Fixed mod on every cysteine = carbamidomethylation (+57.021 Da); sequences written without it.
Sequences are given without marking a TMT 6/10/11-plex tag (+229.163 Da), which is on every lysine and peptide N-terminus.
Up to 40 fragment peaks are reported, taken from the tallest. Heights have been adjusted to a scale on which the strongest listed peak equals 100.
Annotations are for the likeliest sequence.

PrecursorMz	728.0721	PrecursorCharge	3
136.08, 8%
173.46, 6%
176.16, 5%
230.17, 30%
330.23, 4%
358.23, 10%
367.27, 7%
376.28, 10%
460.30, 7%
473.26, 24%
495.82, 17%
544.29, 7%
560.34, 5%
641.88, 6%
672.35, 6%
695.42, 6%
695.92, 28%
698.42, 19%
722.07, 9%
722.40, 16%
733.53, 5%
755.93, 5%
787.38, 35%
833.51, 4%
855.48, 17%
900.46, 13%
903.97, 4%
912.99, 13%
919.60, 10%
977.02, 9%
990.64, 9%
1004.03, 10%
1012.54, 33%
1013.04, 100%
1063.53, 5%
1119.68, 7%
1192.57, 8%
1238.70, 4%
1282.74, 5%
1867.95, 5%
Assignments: 376.28 is y1, 733.53 is y2, 367.27 is y2++, 919.60 is y4, 460.30 is y4++, 990.64 is y5, 495.82 is y5++, 1119.68 is y6, 560.34 is y6++, 1282.74 is y7, 641.88 is y7++, 698.42 is y8++, 755.93 is y9++, 855.48 is y11++, 912.99 is y12++, 358.23 is b1, 473.26 is b2, 544.29 is b3, 672.35 is b4, 787.38 is b5, 900.46 is b6, 1063.53 is b7, 1192.57 is b8, 903.97 is b12++, 330.23 is a1, 722.07 is precursor-H2O+++, 722.40 is precursor-NH3+++, 136.08 is Y immonium, 230.17 is intact tag
Top candidate: QDAQDLYEAGEKK
Match probability: 99%
Modifications: only the fixed ones
Formula: C87[13C]12H159N20[15N]3O31
Theoretical neutral mass: 2181.1886 Da
Intensity explained: 60%
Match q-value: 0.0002
Protein: Annexin A4 (ANXA4, P09525)
Location: 173-185

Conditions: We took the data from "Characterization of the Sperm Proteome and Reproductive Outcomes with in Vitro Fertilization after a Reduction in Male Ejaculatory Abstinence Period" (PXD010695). Origin (species): Homo sapiens. Conditions of this sample: material: sperm from semen; clinical group: normal. Proteins were proteolysed with trypsin. Run on Orbitrap Fusion, fragmented with HCD.